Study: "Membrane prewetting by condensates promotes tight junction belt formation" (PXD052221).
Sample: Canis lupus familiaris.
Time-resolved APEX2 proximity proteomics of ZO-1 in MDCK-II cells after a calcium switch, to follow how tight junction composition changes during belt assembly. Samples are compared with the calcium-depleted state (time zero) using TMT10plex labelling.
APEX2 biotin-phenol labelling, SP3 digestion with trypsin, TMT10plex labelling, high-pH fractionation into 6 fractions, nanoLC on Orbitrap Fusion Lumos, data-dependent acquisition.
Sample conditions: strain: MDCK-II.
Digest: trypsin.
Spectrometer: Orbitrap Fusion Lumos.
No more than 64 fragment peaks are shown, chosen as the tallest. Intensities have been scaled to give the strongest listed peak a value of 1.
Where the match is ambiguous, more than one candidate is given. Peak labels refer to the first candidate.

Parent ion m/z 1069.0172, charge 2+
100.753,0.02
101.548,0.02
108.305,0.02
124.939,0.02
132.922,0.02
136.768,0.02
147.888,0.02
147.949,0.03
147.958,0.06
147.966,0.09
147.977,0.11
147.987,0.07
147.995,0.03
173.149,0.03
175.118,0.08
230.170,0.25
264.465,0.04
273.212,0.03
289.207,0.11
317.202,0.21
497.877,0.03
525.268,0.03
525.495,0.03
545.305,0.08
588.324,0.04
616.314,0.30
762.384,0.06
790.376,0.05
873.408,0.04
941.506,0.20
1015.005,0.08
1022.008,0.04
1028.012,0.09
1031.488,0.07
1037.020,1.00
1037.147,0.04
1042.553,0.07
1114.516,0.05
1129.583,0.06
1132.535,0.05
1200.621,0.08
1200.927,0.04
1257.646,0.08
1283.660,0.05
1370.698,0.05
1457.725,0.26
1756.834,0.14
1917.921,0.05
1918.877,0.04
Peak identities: precursor-CH4SO++ = 1037.020, b4 = 616.314, y14-CH4SO = 1457.725, cleaved tag = 230.170, b1 = 317.202, y8 = 941.506, y17-CH4SO = 1756.834, a1 = 289.207, y11 = 1200.621, y1 = 175.118, y4 = 545.305, b9-CH4SO = 1031.488, y9 = 1042.553, a6 = 762.384, y10 = 1129.583, b6 = 790.376, b10-CH4SO = 1132.535, y12-CH4SO = 1283.660, y13-CH4SO = 1370.698, b7-CH4SO = 873.408, int PVAEQ = 525.268
Suggested sequence: [+229.1629]-SPSDSSM[+15.9949]ASTPVAEQIER (0.99)
Mods: a TMT 6/10/11-plex tag on the N-terminus and oxidation on M7
Theoretical neutral mass: 2136.0208 Da
Bond coverage: 9 of 17
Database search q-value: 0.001
Order not shown by the fragments: P2-D4, P11-E14, Q15-E17